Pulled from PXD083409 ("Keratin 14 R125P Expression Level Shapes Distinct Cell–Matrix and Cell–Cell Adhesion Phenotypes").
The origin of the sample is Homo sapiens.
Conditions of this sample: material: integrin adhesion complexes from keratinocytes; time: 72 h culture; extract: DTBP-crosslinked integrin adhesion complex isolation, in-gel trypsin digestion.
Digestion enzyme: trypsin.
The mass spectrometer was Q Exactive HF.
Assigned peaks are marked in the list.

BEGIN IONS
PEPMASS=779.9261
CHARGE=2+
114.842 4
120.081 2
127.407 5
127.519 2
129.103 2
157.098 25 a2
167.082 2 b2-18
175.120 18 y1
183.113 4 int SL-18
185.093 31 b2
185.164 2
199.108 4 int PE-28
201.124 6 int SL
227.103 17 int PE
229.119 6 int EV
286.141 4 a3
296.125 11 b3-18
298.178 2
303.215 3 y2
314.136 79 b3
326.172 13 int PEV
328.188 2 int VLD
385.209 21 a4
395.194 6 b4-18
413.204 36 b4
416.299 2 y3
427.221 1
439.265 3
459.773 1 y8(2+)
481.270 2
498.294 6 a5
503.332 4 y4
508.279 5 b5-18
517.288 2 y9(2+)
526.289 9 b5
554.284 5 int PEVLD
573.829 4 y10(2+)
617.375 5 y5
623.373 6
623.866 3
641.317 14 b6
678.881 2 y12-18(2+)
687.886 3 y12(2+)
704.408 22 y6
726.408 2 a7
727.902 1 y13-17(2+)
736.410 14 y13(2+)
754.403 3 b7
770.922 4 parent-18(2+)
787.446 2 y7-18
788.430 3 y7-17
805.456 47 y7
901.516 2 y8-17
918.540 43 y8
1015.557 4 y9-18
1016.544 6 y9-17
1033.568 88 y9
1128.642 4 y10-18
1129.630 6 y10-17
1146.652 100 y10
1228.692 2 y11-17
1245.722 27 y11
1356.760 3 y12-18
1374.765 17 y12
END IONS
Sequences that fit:
#1 SPEVLDLTSNSLKR - 99%
Theoretical neutral mass: 1557.8362 Da | Precursor error: +0.9 ppm | Matched intensity: 96% | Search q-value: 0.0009 | Source protein: Laminin subunit alpha-3 (LAMA3, Q16787) | Location: 2907-2920 | Observed mass: 1557.838 Da | Residues whose order the peaks leave open: none